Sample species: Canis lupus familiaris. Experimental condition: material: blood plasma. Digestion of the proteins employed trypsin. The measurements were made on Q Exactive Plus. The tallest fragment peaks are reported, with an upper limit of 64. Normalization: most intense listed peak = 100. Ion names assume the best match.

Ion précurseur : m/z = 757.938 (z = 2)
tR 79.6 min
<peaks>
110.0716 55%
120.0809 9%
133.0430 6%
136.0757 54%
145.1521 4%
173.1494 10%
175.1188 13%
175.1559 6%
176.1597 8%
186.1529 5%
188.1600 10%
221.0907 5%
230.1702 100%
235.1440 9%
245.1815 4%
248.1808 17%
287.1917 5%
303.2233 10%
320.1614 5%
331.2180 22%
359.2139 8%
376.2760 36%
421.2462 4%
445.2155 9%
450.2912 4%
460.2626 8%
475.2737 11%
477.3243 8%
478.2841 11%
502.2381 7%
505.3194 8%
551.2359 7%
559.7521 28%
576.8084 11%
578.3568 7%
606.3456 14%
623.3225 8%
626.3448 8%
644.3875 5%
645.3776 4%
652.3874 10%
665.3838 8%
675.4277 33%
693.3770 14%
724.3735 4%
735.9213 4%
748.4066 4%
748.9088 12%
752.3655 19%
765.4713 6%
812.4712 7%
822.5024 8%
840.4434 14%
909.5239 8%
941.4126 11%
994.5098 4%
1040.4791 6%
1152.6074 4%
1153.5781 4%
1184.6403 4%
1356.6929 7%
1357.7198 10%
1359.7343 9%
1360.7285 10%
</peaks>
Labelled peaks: intact tag 230.17, y1 376.28, y4 675.43, b1 331.22, b5 840.44, b3 606.35, b4 693.38, b2 478.28, a1 303.22, F immonium 120.08, y2 477.32, y6 909.52, a4 665.38, a3 578.36, a2 450.29, y8 1184.64
Best candidate: [+229.1629]-TFQSFPTTK[+229.1629] [99%]
Mods: a TMT 6/10/11-plex tag on the N-terminus and a TMT 6/10/11-plex tag on K9; Share of listed intensity explained: 39%; Cleavages seen: 7 of 8; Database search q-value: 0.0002; Measured neutral mass: 1513.861 Da; Order not shown by the fragments: P6-T7
Another precursor seems to contribute: [+229.1629]-ETYEHNDLVEYVC[+57.0215]NTR, 3+, precursor 757.69. Ions: y1 175.12, b2 460.26, b3 623.32, b4 752.37, y7 941.41, y8 1040.48